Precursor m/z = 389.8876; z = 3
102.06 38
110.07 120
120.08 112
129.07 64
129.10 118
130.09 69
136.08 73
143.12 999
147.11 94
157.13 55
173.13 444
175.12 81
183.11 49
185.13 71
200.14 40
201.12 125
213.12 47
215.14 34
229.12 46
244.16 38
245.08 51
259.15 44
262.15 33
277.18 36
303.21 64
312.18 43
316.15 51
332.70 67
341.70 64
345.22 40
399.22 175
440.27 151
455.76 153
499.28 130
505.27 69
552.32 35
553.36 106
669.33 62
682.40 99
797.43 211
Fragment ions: 147.11 [y1]; 303.21 [y2]; 440.27 [y3]; 553.36 [y4]; 277.18 [y4^2+]; 682.40 [y5]; 341.70 [y5^2+]; 797.43 [y6]; 399.22 [y6^2+]; 455.76 [y7^2+]; 499.28 [y8^2+]; 129.10 [y1-H2O]; 130.09 [y1-NH3]; 332.70 [y5-H2O^2+]; 143.12 [a1]; 173.13 [internal-SL-CO]; 183.11 [internal-SL-H2O]; 201.12 [internal-SL]; 229.12 [internal-LD]; 245.08 [internal-DE]; 316.15 [internal-SLD]; 102.06 [imm E]; 110.07 [imm H]
Leading candidate: [Carbamidomethyl]-LSLDELHRK
Estimated probability: 90%
Modified residues: carbamidomethylation on the N-terminus
Elemental formula: C50H86N16O16
Theoretical neutral mass: 1166.6408 Da
Error: +0.2 ppm
Explained intensity: 79%
Bond coverage: 8 of 8
Measured neutral mass: 1166.641 Da
Order not shown by the fragments: none

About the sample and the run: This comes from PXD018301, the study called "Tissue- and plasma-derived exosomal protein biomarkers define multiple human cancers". Species in the dataset: Homo sapiens and Mus musculus. The study profiles the proteome of exosomes and exomeres from cancer cell lines, tissue explants, plasma and other bodily fluids to find pan-exosome markers and cancer-specific exosomal protein biomarkers. Experimental condition: strain: 4T1 (breast cancer cell line); material: exosomes from cell culture supernatant; extract: sequential ultracentrifugation, tryptic digest. The sample was digested using trypsin. Fragmented by HCD.